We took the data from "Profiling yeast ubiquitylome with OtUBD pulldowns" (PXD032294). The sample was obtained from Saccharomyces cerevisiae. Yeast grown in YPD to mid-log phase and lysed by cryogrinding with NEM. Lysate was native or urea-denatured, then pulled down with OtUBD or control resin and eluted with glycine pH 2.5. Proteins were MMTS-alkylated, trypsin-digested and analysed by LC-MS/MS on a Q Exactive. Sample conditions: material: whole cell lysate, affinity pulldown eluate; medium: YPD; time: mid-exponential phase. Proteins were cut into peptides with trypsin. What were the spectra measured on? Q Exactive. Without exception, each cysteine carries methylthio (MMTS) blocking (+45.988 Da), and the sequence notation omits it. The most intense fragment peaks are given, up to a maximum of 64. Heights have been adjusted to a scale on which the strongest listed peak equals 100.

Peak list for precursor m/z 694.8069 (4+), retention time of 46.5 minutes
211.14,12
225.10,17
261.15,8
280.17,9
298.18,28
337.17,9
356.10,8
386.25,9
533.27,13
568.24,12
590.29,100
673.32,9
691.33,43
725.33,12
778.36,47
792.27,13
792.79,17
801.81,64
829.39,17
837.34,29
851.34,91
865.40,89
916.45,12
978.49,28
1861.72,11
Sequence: HSDSYSDNETNHTNVPISSTGGTNNK
Chance of being right: 0.90
Molecular formula: C111H170N36O48
Theoretical neutral mass: 2775.1968 Da
Mass error: +0.6 ppm
Share of listed intensity explained: 84%
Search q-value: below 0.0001
Observed mass: 2775.198 Da
Marked peaks: 590.29 (y6); 851.34 (b15^2+); 865.40 (y9); 801.81 (b14^2+); 778.36 (y8); 691.33 (y7); 978.49 (y10); 298.18 (int. PIS); 792.79 (b14-H2O^2+); 225.10 (b2); 533.27 (y5); 792.27 (b7); 211.14 (int. PI); 280.17 (int. PIS-H2O); 673.32 (y7-H2O); 337.17 (y7-H2O^2+); 261.15 (y2)